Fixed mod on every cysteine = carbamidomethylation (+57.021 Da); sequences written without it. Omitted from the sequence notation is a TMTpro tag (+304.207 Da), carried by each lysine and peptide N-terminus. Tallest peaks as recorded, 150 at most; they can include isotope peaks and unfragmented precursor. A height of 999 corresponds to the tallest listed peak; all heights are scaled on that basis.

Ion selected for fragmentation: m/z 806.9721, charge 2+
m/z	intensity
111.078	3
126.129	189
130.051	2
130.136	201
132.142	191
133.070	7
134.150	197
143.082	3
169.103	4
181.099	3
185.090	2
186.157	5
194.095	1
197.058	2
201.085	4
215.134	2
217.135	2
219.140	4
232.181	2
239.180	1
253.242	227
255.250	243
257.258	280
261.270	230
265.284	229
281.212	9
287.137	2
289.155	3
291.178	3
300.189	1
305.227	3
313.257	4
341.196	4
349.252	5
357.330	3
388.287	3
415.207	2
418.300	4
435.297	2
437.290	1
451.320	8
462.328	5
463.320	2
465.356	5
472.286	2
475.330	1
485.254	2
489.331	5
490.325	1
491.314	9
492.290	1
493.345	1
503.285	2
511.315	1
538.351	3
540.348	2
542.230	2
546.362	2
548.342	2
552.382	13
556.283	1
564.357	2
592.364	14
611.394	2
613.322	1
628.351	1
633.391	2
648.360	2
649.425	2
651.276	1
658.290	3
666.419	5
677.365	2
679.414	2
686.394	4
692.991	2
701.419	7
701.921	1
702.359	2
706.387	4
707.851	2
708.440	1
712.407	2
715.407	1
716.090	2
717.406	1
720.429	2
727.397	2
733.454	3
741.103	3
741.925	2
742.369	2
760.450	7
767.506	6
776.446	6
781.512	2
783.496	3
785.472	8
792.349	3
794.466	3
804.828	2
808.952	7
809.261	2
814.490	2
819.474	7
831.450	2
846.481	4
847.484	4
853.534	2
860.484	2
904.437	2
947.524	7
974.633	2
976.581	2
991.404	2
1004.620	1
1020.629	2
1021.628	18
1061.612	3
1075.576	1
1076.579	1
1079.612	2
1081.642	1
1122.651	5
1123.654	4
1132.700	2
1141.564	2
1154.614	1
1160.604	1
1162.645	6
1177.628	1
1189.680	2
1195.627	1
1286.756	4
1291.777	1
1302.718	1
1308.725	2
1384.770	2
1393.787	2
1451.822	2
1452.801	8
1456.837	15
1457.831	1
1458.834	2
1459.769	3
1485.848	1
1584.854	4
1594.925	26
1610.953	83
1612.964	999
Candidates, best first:
1. LAGCLQQSK (0.60)
Observed mass: 1611.930 Da
Fragment matches: 126.129 [reporter ion]; 130.136 [reporter ion]; 132.142 [reporter ion]; 134.150 [reporter ion]; 418.300 [b1]; 451.320 [y1]; 489.331 [b2]; 538.351 [y2]; 546.362 [b3]; 666.419 [y3]; 706.387 [b4]; 776.446 [y4-H2O]; 794.466 [y4]; 819.474 [b5]; 947.524 [b6]; 1075.576 [b7]; 1076.579 [b7 isotope]; 1177.628 [y8-H2O]; 1195.627 [y8]

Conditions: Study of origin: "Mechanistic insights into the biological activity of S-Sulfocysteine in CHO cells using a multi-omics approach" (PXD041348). Taxonomy: Cricetulus griseus. Cell pellets lysed in RIPA, reduced/alkylated, on-bead trypsin digestion (KingFisher), TMTpro 16plex labeling, mixed, high-pH reversed-phase fractionation; nanoLC on Aurora C18 column with timsTOF Pro in DDA-PASEF positive mode. Experimental condition: run type: fraction series; strain: CHO-K1 GS; material: cells; extract: tryptic peptides, high pH reversed-phase fraction; fraction: fraction 4. Protease used: trypsin. Spectra were acquired on timsTOF Pro.